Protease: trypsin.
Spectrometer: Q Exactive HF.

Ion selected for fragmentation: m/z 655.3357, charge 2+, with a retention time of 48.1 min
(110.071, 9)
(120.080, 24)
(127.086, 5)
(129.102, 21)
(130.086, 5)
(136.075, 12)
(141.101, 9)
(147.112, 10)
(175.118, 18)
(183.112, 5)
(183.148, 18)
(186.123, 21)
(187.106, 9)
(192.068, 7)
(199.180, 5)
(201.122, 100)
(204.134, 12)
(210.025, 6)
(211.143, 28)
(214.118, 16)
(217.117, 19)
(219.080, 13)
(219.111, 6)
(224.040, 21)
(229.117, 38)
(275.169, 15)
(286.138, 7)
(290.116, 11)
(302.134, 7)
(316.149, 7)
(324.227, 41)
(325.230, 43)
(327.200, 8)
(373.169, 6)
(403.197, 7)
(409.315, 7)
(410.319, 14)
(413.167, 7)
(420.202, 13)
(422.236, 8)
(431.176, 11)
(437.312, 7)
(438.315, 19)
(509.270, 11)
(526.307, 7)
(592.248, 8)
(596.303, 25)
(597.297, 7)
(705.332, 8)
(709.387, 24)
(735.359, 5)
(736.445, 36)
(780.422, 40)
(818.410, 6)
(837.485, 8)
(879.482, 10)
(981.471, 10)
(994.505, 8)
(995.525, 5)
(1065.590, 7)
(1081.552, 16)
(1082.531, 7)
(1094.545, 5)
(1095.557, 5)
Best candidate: DLSDVALSSFAGK - confident, 99%
Modifications: none
Theoretical neutral mass: 1308.6561 Da
Error: +0.5 ppm
Matched intensity: 48%
Bonds covered: 11 of 12
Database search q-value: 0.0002
Observed mass: 1308.657 Da
Assignments: y1 (147.112), y2 (204.134), y3 (275.169), y4 (422.236), y5 (509.270), y6 (596.303), y7 (709.387), y8 (780.422), y9 (879.482), y10 (994.505), y11 (1081.552), b2 (229.117), b3 (316.149), b4 (431.176), y1-H2O (129.102), y1-NH3 (130.086), y2-H2O (186.123), y2-NH3 (187.106), b4-H2O (413.167), a2 (201.122), int FA (219.111), int DVA (286.138), int SDV (302.134), int SDVA (373.169), F immonium (120.080)